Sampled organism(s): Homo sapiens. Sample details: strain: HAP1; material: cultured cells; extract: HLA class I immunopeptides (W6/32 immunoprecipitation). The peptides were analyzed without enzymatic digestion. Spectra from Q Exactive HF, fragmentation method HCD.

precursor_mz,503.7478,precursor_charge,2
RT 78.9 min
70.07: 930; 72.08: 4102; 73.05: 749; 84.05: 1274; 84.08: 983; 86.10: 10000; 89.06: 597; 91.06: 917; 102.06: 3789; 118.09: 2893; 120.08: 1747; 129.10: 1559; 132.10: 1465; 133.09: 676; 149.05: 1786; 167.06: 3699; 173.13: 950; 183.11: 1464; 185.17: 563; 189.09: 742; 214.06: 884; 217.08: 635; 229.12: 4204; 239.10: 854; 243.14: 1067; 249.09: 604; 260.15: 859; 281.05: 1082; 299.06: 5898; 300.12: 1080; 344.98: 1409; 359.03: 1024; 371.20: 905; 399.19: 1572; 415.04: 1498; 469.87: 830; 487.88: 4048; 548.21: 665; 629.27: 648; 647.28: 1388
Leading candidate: TM[Oxidation]PSDVLEV
ID confidence: 0.99
Modifications: oxidation on M2
Molecular formula: C42H71N9O17S
Mass error: +12.1 ppm
Explained intensity: 46%
Cleavages seen: 4 of 8
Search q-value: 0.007
Precursor neutral mass: 1005.481 Da
Fragment ions:
70.07: 930 imm P; 72.08: 4102 imm V; 73.05: 749 ?; 84.05: 1274 imm E-H2O; 84.08: 983 ?; 86.10: 10000 imm L/I; 89.06: 597 ?; 91.06: 917 ?; 102.06: 3789 imm E; 118.09: 2893 y1+; 120.08: 1747 ?; 129.10: 1559 ?; 132.10: 1465 ?; 133.09: 676 ?; 149.05: 1786 ?; 167.06: 3699 ?; 173.13: 950 ?; 183.11: 1464 ?; 185.17: 563 ?; 189.09: 742 ?; 214.06: 884 ?; 217.08: 635 ?; 229.12: 4204 y2-H2O+; 239.10: 854 ?; 243.14: 1067 ?; 249.09: 604 b2+; 260.15: 859 ?; 281.05: 1082 ?; 299.06: 5898 ?; 300.12: 1080 int(PSD); 344.98: 1409 ?; 359.03: 1024 ?; 371.20: 905 ?; 399.19: 1572 int(PSDV); 415.04: 1498 ?; 469.87: 830 ?; 487.88: 4048 ?; 548.21: 665 b5+; 629.27: 648 b6-H2O+; 647.28: 1388 b6+